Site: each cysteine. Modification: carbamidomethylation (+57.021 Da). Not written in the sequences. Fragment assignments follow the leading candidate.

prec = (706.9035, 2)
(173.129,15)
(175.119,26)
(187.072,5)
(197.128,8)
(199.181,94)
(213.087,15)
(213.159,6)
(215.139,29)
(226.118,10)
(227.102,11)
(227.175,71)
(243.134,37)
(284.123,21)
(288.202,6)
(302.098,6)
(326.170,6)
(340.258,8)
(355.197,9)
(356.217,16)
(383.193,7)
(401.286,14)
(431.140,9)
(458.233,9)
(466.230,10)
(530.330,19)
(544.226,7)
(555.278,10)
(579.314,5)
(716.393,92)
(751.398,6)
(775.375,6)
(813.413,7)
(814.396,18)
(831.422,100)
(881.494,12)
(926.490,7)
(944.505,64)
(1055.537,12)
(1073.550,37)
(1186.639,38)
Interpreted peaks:
175.119 → y1
288.202 → y2
401.286 → y3
530.330 → y4
716.393 → y6
831.422 → y7
944.505 → y8
1073.550 → y9
1186.639 → y10
227.175 → b2
340.258 → b3
813.413 → y7-H2O
814.396 → y7-NH3
926.490 → y8-H2O
1055.537 → y9-H2O
199.181 → a2
187.072 → GE internal
215.139 → LE-CO internal
243.134 → LE internal
302.098 → N(deam)GE internal
356.217 → ILE internal
431.140 → N(deam)GEE internal
Proposed peptides:
- LILELN(deam)GEEIIR	99%
Modified residues: deamidation on N6
Chemical formula: C63H109N15O21
Calculated mass: 1411.7922 Da
Bond coverage: 9 of 11
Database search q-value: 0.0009
From protein: NADH-ubiquinone oxidoreductase 49 kDa subunit, mitochondrial (MMYC01_204582, A0A175W4Z9)
Protein positions: 112-123
Organism: Madurella mycetomatis
Measured neutral mass: 1411.792 Da
Stretches of unproven order: G7-E8

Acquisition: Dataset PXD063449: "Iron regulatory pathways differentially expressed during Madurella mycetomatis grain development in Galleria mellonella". Source organism: Madurella mycetomatis. The proteins had been digested by trypsin. Instrument used: Q Exactive. Fragmentation used: HCD.